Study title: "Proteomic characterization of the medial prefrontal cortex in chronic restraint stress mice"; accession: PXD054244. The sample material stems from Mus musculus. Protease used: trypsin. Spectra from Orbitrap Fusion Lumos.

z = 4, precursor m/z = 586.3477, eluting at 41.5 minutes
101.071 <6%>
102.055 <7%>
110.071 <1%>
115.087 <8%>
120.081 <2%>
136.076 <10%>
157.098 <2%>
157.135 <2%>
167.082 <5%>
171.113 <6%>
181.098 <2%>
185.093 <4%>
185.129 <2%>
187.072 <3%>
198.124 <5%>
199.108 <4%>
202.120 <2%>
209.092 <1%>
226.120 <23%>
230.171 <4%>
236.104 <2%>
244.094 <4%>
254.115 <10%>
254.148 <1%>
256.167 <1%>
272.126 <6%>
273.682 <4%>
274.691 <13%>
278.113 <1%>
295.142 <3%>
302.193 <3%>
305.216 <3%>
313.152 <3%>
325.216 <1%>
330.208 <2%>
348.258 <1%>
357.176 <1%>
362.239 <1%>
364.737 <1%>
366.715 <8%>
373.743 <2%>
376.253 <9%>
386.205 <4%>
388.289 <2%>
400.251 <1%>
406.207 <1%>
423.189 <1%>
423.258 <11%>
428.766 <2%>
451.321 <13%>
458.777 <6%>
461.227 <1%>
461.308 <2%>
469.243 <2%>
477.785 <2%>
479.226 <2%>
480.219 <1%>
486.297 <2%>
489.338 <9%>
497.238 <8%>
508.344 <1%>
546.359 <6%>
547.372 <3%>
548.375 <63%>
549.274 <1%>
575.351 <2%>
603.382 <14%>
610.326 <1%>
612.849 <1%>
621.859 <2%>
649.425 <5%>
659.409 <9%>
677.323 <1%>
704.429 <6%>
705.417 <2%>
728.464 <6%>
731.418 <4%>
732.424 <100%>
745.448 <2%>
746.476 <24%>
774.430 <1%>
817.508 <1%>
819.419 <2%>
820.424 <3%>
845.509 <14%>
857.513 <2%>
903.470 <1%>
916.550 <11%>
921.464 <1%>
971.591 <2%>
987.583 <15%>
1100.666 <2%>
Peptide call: [+304.2071]-ALGGELAAIPSSPQPTPK[+304.2071]
Assignment confidence: very strong, 99%
Other candidates: n/a
Molecular formula: C93[13C]14H178N22[15N]4O31
Precursor mass error: +4.9 ppm
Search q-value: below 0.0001
Source protein: Protein piccolo (Pclo, Q9QYX7)
Organism: Mus musculus
Neutral mass: 2341.362 Da
Order not shown by the fragments: P10-S12, P13-Q14
Peak labels: 451.321 y1, 548.375 y2, 274.691 y2^2+, 649.425 y3, 325.216 y3^2+, 746.476 y4, 373.743 y4^2+, 971.591 y6, 486.297 y6^2+, 621.859 y9^2+, 376.253 b1, 489.338 b2, 546.359 b3, 603.382 b4, 732.424 b5, 845.509 b6, 916.550 b7, 987.583 b8, 1100.666 b9, 728.464 y4-H2O, 364.737 y4-H2O^2+, 857.513 y5-NH3, 428.766 y5-H2O^2+, 477.785 y6-NH3^2+, 612.849 y9-H2O^2+, 348.258 a1, 704.429 a5, 817.508 a6, 157.098 int PS-CO, 157.135 int LA-CO, 167.082 int PS-H2O, 171.113 int LG, 181.098 int PT-H2O, 185.093 int PS, 185.129 int LA, 187.072 int GE, 198.124 int PQ-CO, 199.108 int PT, 226.120 int PQ, 244.094 int GGE, 254.115 int PSS-H2O, 256.167 int LAA, 272.126 int PSS, 295.142 int SPQ-H2O, 313.152 int SPQ, 357.176 int LGGE, 497.238 int PSSPQ, 101.071 imm. Q, 102.055 imm. E, 305.216 cleaved tag